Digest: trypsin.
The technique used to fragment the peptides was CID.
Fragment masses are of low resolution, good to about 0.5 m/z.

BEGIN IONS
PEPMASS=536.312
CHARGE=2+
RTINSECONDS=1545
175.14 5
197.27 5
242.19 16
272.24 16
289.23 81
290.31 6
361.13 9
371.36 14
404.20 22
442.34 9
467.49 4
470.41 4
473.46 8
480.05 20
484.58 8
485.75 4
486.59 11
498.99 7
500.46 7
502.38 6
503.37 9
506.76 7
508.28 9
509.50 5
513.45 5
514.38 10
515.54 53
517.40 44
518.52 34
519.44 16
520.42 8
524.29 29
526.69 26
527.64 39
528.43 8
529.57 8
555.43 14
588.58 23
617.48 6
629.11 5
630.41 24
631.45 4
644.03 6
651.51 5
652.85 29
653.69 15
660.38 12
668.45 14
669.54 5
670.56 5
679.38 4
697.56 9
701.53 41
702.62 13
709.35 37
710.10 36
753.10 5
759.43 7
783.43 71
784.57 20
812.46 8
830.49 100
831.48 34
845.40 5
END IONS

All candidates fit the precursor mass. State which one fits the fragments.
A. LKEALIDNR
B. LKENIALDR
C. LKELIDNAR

It's A: LKEALIDNR. The matched b and y ions number 14 for A, 9 for B and 8 for C.

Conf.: very high
Peak assignments:
- y1, 175.14
- y2, 289.23
- y3, 404.20
- y4, 517.40
- y5, 630.41
- y6, 701.53
- y7, 830.49
- y8(2+), 480.05
- b2, 242.19
- b3, 371.36
- b4, 442.34
- b5, 555.43
- b6, 668.45
- b7, 783.43
- y2-NH3, 272.24
- y7-H2O, 812.46
- b6-NH3, 651.51
- precursor-H2O(2+), 527.64
- y5 iso1, 631.45
- b6 iso1, 669.54
- y6 iso1, 702.62
- b7 iso1, 784.57
- y7 iso1, 831.48